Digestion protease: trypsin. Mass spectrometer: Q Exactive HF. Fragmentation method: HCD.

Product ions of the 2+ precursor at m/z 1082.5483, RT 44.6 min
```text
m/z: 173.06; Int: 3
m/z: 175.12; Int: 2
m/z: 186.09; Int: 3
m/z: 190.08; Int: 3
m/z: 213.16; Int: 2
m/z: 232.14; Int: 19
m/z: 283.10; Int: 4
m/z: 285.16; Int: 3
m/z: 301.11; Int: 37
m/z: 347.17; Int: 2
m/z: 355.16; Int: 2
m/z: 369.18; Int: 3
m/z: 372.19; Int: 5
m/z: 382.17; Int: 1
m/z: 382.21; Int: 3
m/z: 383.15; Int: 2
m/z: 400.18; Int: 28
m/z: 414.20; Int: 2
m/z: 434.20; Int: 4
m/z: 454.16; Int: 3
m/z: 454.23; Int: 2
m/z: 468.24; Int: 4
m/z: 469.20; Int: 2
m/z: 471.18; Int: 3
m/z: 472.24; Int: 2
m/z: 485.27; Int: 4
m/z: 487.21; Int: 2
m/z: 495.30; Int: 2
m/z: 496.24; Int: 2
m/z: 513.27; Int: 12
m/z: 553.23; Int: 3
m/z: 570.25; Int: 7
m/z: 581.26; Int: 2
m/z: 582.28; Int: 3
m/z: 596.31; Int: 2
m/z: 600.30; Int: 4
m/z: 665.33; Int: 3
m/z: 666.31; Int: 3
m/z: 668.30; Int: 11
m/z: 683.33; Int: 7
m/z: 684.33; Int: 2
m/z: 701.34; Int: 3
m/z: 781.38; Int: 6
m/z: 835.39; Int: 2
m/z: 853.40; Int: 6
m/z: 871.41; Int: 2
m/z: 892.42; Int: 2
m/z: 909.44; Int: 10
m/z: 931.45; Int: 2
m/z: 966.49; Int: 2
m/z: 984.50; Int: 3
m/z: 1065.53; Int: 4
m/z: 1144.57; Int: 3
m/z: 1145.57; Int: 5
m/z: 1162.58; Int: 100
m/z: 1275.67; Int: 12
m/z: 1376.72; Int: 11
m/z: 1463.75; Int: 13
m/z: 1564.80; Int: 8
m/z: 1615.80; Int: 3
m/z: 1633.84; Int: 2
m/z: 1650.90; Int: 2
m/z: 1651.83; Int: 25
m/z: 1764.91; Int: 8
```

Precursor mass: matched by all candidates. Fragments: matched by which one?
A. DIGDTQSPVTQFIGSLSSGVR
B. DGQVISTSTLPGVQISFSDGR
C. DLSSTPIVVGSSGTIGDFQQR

The peptide is DGQVISTSTLPGVQISFSDGR (B). Per candidate, the matched b and y ions number 1 for A, 21 for B and 1 for C.

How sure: 0.99
Peak labels:
  175.12 y1
  232.14 y2
  347.17 y3
  434.20 y4
  668.30 y6
  781.38 y7
  909.44 y8
  1065.53 y10
  1162.58 y11
  1275.67 y12
  1376.72 y13
  1463.75 y14
  1564.80 y15
  1651.83 y16
  1764.91 y17
  173.06 b2
  301.11 b3
  400.18 b4
  513.27 b5
  600.30 b6
  701.34 b7
  892.42 y8-NH3
  1144.57 y11-H2O
  1145.57 y11-NH3
  283.10 b3-H2O
  383.15 b4-NH3
  496.24 b5-NH3
  582.28 b6-H2O
  683.33 b7-H2O
  871.41 b9-H2O
  984.50 b10-H2O
  372.19 a4
  485.27 a5
  186.09 internal-GQ
  213.16 internal-VI
  285.16 internal-GQV